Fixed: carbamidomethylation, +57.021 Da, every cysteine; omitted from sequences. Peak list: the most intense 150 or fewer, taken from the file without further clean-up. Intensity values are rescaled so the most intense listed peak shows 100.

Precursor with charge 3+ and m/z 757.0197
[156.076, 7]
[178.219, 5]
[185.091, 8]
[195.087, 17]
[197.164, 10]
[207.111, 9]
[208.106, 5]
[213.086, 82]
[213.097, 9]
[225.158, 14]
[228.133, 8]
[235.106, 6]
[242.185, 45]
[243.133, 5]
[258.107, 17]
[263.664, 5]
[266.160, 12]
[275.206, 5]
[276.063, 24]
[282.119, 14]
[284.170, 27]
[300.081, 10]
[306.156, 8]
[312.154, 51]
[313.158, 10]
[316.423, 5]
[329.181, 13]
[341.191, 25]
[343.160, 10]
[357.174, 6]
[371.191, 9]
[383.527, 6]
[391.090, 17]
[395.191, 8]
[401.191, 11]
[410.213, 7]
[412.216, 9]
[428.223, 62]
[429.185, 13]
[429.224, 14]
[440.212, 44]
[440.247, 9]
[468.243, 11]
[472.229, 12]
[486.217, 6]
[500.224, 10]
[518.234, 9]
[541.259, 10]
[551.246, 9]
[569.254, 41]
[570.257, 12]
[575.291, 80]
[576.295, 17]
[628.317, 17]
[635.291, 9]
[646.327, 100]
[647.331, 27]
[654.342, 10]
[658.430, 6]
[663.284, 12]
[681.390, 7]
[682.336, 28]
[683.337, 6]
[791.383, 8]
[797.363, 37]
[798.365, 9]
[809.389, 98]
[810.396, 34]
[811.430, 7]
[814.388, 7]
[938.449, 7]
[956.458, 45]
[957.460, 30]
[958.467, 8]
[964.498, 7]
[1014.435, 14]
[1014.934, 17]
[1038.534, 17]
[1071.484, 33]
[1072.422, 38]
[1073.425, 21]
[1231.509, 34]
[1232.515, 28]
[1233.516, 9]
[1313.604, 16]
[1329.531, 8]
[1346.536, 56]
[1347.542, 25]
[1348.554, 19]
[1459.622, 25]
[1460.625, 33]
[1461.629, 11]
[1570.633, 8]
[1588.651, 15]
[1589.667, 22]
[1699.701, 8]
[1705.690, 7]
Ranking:
- LKPDVQELDCDFYAFSGHK | 99%
PTMs: only the fixed ones
Theoretical neutral mass: 2268.0521 Da
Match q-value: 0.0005
Taxon: Flavobacterium johnsoniae
Observed mass: 2268.037 Da
Order not shown by the fragments: L1-K2, P3-Q6, H18-K19
Fragment ions:
646.327: y6+
809.389: y7+
213.086: internal PD
575.291: y5+
428.223: y4+
1346.536: y11+
312.154: internal PDV
956.458: y8+
242.185: b2+
440.212: internal PDVQ
569.254: internal PDVQE
1231.509: y10+
810.396: y7+ M+1
1071.484: y9+
1460.625: y12+ M+1
957.460: y8+ M+1
682.336: internal PDVQEL
1232.515: y10+ M+1
284.170: y2+
647.331: y6+ M+1
341.191: y3+
1347.542: y11+ M+1
1459.622: y12+
276.063: internal DC
1589.667: y13+ M+1
1348.554: y11+ M+2
391.090: internal DCD
1014.934: y17++ M+1
628.317: y6-H2O+
195.087: internal GH
258.107: internal QE
1038.534: b9+
576.295: y5+ M+1
1313.604: b11+
1588.651: y13+
429.224: y4+ M+1
282.119: internal SGH
225.158: b2-NH3+
1014.435: y17++
429.185: internal FSGH
570.257: internal PDVQE M+1
266.160: y2-H2O+
1461.629: y12+ M+2
313.158: internal PDV M+1
343.160: internal DVQ
371.191: internal QEL
1233.516: y10+ M+2
440.247: internal KPDV
207.111: internal YA-CO
1699.701: y14-NH3+
791.383: y7-H2O+
228.133: internal VQ
185.091: internal PD-CO
958.467: y8+ M+2
681.390: b6+
938.449: y8-H2O+
410.213: y4-H2O+
235.106: internal YA
357.174: internal VQE
683.337: internal PDVQEL M+1
486.217: internal QELD
243.133: internal EL

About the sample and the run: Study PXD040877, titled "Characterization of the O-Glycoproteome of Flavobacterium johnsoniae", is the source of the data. Derived from Flavobacterium johnsoniae UW101. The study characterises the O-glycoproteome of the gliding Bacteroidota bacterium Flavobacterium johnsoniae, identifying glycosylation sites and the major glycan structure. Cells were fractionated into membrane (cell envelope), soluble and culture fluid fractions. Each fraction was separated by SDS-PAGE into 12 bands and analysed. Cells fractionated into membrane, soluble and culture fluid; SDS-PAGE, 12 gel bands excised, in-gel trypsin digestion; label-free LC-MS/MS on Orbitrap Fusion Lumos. Recorded for this sample: strain: UW101; material: soluble fraction; extract: SDS-PAGE gel bands, trypsin digest. Peptides were generated by digestion with trypsin. Acquisition was done on Orbitrap Fusion Lumos.